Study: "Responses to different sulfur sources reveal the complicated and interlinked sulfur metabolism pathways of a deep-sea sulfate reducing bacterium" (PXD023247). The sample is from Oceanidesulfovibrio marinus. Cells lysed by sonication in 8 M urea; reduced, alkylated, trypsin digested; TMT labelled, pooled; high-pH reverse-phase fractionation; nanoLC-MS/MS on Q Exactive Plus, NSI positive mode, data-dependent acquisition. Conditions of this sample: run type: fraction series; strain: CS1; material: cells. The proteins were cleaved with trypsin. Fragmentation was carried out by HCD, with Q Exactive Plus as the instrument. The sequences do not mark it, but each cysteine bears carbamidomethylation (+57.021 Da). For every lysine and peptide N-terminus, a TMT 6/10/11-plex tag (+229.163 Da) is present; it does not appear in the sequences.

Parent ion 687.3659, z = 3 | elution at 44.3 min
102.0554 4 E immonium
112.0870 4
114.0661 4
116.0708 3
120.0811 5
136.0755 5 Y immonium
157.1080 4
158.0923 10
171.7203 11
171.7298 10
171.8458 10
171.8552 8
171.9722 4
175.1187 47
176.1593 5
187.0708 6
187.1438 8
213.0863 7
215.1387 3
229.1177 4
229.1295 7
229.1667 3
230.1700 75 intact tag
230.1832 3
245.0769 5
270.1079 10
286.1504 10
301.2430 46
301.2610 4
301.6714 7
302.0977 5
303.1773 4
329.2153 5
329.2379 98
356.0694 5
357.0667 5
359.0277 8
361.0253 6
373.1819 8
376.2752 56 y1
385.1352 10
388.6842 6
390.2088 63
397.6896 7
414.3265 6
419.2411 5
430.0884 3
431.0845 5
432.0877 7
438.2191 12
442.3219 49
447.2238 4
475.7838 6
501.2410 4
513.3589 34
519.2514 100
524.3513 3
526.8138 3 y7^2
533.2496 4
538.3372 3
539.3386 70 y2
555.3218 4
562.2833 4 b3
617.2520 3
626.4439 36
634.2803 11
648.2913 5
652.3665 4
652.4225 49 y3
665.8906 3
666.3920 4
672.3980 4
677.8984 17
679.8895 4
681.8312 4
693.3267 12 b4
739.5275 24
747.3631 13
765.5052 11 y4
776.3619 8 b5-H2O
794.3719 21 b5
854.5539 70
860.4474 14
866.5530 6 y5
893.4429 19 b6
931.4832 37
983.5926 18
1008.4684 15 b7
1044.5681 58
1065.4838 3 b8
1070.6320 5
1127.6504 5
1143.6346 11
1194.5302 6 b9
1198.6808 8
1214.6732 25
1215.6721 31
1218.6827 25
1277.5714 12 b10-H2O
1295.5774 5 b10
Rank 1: MNSMTVDGETILYK
Assignment confidence: high
Alternative assignments: n/a
Chemical formula: C84[13C]8H152N18[15N]2O28S2 | Error: +1.1 ppm | Intensity explained: 25% | Protein match: Alpha/beta fold hydrolase (E8L03_13300, A0ABX6NHZ4) | Location: 1-14 | Measured neutral mass: 2059.076 Da | Order not fixed by the main ion series: M1-S3
Another precursor seems to contribute: VIALLDESGAR [z=2] - y1 175.1187, y3 303.1773, y4 390.2088, b2 442.3219, b3 513.3589, y5 519.2514, b4 626.4439, y6 634.2803, b5 739.5275, y7 747.3631, b6 854.5539, y8 860.4474, y9 931.4832, b7 983.5926, y10 1044.5681, b8 1070.6320, b9 1127.6504, b10 1198.6808